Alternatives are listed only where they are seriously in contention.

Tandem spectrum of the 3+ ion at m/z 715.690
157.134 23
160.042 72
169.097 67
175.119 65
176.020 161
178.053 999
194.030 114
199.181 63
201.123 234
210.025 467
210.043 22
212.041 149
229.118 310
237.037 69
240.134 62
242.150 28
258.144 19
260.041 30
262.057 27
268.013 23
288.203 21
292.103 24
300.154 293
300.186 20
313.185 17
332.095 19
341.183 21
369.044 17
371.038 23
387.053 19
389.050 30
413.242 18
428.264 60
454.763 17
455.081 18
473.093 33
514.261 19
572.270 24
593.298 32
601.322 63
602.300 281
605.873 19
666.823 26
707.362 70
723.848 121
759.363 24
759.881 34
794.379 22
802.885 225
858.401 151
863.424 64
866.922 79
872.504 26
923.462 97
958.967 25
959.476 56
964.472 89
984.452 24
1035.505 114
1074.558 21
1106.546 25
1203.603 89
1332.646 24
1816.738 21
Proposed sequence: DLALQSANGSNSDADRAALQK 0.90
Modifications: none
Formula: C86H145N29O35
Calculated mass: 2144.0458 Da
Protein: B-type flagellin (fliC, P72151)
Location: 94-114
Interpreted peaks:
y8: 872.504
y10 +SD: 1074.558
y13 +GSN: 1332.646
y13^2: 666.823
y14^2 +N: 723.848
y15^2 +A: 759.363
y16^2 +S: 802.885
y17^2 +Q: 866.922
y18^2 +L: 923.462
y19^2 +A: 958.967
b2 +DL: 229.118
b3 +A: 300.154
b4 +L: 413.242
y2-NH3: 258.144
y16-NH3^2: 794.379
y17-NH3^2: 858.401
a2: 201.123
int ALQ: 313.185
y19^2 M+1: 959.476

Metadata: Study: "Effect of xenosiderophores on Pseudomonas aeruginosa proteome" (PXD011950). Organism of origin: Pseudomonas aeruginosa PAO1. Conditions of this sample: strain: PAO1; material: cell lysate; medium: iron-starvation medium. The protease here was trypsin. The mass spectrometer was Q Exactive.